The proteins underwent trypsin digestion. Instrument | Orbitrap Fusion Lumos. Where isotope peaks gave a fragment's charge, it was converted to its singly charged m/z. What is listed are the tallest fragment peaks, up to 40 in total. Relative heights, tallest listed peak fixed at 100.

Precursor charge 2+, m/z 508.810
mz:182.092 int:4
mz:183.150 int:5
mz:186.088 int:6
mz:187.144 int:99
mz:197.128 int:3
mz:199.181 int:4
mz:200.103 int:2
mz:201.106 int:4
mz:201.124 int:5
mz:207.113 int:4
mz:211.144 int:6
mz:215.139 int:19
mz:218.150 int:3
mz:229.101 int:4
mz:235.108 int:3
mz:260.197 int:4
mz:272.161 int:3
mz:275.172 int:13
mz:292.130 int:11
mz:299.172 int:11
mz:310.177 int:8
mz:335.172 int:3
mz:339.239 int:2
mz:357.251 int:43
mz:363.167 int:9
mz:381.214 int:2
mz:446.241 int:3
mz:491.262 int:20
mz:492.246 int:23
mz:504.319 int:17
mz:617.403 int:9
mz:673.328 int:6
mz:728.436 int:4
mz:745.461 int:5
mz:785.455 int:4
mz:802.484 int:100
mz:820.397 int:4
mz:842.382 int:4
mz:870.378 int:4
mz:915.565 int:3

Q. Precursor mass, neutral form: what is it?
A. Applying (m/z − 1.00728) × 2 yields 1015.605 Da.

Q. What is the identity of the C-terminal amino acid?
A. Lysine, i.e. K.

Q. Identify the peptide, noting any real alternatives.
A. TLGQIFPIK (very high, 99%)

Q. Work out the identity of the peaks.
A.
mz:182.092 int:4 ?
mz:183.150 int:5 internal PI-CO
mz:186.088 int:6 internal GQ
mz:187.144 int:99 a2
mz:197.128 int:3 b2-H2O
mz:199.181 int:4 ?
mz:200.103 int:2 ?
mz:201.106 int:4 ?
mz:201.124 int:5 ?
mz:207.113 int:4 ?
mz:211.144 int:6 internal PI
mz:215.139 int:19 b2
mz:218.150 int:3 ?
mz:229.101 int:4 ?
mz:235.108 int:3 ?
mz:260.197 int:4 y2
mz:272.161 int:3 b3
mz:275.172 int:13 ?
mz:292.130 int:11 ?
mz:299.172 int:11 internal LGQ
mz:310.177 int:8 ?
mz:335.172 int:3 ?
mz:339.239 int:2 y3-H2O
mz:357.251 int:43 y3
mz:363.167 int:9 ?
mz:381.214 int:2 ?
mz:446.241 int:3 internal GQIF
mz:491.262 int:20 ?
mz:492.246 int:23 ?
mz:504.319 int:17 y4
mz:617.403 int:9 y5
mz:673.328 int:6 ?
mz:728.436 int:4 y6-NH3
mz:745.461 int:5 y6
mz:785.455 int:4 y7-NH3
mz:802.484 int:100 y7
mz:820.397 int:4 ?
mz:842.382 int:4 ?
mz:870.378 int:4 ?
mz:915.565 int:3 y8

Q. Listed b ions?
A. b2 and b3.

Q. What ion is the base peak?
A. m/z 802.484 is y7: the last 7 residues (GQIFPIK), charge 1+.

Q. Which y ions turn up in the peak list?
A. y2, y3, y4, y5, y6, y7 and y8.